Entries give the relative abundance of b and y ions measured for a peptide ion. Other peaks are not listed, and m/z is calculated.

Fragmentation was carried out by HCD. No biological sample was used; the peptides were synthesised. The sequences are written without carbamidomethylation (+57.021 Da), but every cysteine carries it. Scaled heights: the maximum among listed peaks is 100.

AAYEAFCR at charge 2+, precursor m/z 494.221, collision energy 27
143.081;18 b2+
175.119;6 y1+
306.145;11 b3+
335.150;8 y2+
423.184;26 y6++
435.187;5 b4+
482.218;34 y3+
506.225;1 b5+
553.255;100 y4+
682.298;76 y5+
845.361;50 y6+
916.398;6 y7+

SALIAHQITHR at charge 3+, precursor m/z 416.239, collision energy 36
159.076;32 b2+
175.119;47 y1+
272.160;6 b3+
312.178;10 y2+
361.203;4 b7++
396.217;57 y6++
413.226;29 y3+
431.736;24 y7++
488.278;10 y8++
526.310;53 y4+
544.820;4 y9++
654.368;100 y5+
791.427;27 y6+
862.464;33 y7+
975.548;4 y8+

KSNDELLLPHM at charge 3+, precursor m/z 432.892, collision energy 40
150.058;19 y1+
216.134;4 b2+
287.117;100 y2+
330.177;10 b3+
384.170;94 y3+
445.204;29 b4+
497.254;9 y4+
574.247;17 b5+
610.338;4 y5+
687.331;10 b6+
800.415;2 b7+